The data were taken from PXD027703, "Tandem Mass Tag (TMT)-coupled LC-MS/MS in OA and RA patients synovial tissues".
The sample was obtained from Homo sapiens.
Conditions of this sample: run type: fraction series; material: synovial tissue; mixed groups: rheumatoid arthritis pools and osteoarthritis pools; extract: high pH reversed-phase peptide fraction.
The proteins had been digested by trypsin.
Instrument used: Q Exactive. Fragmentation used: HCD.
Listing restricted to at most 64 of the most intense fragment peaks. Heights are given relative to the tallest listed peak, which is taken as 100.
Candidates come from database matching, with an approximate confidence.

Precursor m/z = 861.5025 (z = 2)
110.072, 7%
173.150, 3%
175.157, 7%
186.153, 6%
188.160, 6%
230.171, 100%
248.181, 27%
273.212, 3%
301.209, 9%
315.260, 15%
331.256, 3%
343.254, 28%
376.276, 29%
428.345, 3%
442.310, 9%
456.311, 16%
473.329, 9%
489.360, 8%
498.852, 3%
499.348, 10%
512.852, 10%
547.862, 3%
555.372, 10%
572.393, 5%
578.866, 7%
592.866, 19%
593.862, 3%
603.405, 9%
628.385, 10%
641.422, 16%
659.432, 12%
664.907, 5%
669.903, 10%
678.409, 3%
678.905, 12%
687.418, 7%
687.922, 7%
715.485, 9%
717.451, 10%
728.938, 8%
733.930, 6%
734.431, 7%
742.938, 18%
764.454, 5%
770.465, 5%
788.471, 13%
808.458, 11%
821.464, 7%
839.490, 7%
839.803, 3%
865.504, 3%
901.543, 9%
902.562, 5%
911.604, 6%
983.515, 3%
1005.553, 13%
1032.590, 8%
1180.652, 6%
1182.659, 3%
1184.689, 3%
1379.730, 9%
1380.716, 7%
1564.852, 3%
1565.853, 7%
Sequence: [+229.1629]-LLFNPSGPYQK[+229.1629] - 0.99
Chemical formula: C76[13C]8H130N16[15N]2O20 | Theoretical neutral mass: 1720.9918 Da | Intensity explained: 37% | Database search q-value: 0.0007 | Protein: Chemokine-like factor (CKLF, Q9UBR5) | Position in protein: 132-142 | Measured neutral mass: 1720.990 Da
Fragment annotation: tag ion 230.171, a1 315.260, b1 343.254, y1 376.276, a2 428.345, b3 603.405, b4 717.451, y4 764.454, y5 821.464, b6 901.543, y7 1005.553, y10 1379.730